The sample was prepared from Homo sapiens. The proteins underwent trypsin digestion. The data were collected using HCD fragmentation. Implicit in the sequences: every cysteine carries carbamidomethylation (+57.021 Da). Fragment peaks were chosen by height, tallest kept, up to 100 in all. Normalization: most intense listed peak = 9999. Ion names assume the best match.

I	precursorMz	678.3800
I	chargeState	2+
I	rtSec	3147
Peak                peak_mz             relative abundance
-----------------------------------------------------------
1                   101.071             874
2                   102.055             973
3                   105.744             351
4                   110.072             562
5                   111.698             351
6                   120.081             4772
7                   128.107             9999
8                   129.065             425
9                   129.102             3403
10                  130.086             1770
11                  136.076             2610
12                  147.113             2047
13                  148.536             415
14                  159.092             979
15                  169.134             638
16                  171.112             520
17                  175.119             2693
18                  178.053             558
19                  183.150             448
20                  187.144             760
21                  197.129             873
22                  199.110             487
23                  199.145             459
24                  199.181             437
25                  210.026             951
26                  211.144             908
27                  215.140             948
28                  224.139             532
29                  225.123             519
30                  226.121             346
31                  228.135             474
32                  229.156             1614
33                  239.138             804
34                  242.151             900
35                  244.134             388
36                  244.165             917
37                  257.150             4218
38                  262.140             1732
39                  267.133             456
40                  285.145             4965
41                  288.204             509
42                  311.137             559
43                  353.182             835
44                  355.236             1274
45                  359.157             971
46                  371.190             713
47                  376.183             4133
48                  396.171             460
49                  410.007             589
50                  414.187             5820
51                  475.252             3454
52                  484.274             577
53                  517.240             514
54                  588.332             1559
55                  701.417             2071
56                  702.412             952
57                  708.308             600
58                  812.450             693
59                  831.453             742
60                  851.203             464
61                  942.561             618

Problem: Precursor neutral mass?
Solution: It is 1354.745 Da, since (m/z − 1.00728) × 2 gives that value.

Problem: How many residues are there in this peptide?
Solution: A total of 11 residues.

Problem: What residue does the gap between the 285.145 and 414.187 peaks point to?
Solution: The gap comes to 129.042. The residue that fits is glutamate (E), residue mass 129.043.

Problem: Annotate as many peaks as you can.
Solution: 101.071 [imm. Q] | 102.055 [imm. E] | 128.107 [a1] | 129.102 [y1-H2O] | 130.086 [y1-NH3] | 147.113 [y1] | 242.151 [LQ internal] | 257.150 [a2] | 262.140 [y2] | 267.133 [b2-H2O] | 285.145 [b2] | 353.182 [ELQ-H2O internal] | 355.236 [LQL internal] | 359.157 [y3-NH3] | 371.190 [ELQ internal] | 376.183 [y3] | 414.187 [b3] | 475.252 [y4] | 484.274 [ELQL internal] | 588.332 [y5] | 701.417 [y6] | 812.450 [y7-NH3] | 942.561 [y8]

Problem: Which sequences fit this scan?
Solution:
- [+42.0106]-IEELQLIVNDK, 0.90

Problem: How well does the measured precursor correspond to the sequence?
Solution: +8.1 ppm, based on a calculated m/z of 678.3745.